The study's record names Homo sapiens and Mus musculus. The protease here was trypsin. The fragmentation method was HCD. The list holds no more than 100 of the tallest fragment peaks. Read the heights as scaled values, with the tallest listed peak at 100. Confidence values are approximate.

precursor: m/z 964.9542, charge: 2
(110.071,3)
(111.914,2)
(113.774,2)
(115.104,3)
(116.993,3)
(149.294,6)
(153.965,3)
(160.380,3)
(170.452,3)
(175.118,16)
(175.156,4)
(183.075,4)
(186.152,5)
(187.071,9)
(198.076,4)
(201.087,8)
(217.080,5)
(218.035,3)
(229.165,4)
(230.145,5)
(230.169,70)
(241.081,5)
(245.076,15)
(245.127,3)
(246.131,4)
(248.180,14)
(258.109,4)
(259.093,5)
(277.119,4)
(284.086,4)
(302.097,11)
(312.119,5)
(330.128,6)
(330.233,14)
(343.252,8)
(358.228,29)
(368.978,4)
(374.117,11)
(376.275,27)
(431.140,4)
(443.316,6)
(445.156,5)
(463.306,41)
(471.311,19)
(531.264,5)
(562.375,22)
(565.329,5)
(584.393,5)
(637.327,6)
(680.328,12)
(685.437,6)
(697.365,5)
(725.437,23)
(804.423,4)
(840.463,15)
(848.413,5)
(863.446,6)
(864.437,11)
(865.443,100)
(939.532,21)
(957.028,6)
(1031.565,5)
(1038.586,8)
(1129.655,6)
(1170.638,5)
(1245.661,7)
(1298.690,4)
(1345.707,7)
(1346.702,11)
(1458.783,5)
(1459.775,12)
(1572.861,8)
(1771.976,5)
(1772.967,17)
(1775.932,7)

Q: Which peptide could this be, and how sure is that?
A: GEDEEAEMVVDYVSK[TMT6plex] (0.99)

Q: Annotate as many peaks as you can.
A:
376.275,y1
463.306,y2
562.375,y3
725.437,y4
840.463,y5
939.532,y6
1298.690,y9
187.071,b2
302.097,b3
431.140,b4
284.086,b3-H2O
312.119,EEA-H2O internal
330.128,EEA internal
374.117,EDE internal
445.156,DEEA internal
230.169,tag ion

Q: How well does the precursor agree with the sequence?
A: Computed m/z 964.9535, giving +0.8 ppm error.

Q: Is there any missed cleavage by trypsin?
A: None present.

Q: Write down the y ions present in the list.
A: y1, y2, y3, y4, y5, y6 and y9.

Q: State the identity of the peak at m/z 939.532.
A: Peak at m/z 939.532, assigned y6: the last 6 residues (VDYVSK), charge 1+.